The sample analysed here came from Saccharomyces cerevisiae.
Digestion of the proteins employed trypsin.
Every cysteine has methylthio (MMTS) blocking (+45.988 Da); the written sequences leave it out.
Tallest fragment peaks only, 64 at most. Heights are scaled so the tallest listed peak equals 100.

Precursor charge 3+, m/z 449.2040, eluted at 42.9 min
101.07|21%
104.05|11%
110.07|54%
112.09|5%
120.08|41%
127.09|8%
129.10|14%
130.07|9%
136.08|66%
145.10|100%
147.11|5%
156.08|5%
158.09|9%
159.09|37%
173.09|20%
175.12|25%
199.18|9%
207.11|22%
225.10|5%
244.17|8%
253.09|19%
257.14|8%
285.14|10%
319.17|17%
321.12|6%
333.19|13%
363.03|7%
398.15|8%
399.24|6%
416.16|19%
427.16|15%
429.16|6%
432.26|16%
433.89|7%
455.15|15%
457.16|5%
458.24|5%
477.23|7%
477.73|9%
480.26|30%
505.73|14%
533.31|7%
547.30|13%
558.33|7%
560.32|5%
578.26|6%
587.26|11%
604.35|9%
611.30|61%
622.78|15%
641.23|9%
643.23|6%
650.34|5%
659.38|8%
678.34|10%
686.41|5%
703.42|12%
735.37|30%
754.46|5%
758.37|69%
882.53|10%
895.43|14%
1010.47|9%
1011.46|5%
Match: TAYDHFMFSAR [0.99]
Modified residues: none
Calculated mass: 1344.5921 Da
Intensity explained: 60%
Backbone bonds with an ion: 9 of 10
From protein: Long-chain-fatty-acid--CoA ligase 2 (FAA2, P39518)
Residues: 94-104
Measured neutral mass: 1344.590 Da
Ion assignments:
ion	m/z
y1 +R	175.12
y3 +SA	333.19
y4 +F	480.26
y5 +M	611.30
y6 +F	758.37
y7 +H	895.43
y8 +D	1010.47
y8^2	505.73
y9^2 +Y	587.26
y10^2 +A	622.78
b2 +TA	173.09
y1-NH3	158.09
y9-H2O^2	578.26
a2	145.10
int. DH-CO	225.10
int. DH	253.09
int. HF	285.14
int. YDH	416.16
immonium M	104.05
immonium H	110.07
immonium R-NH3	112.09
immonium F	120.08
immonium Y	136.08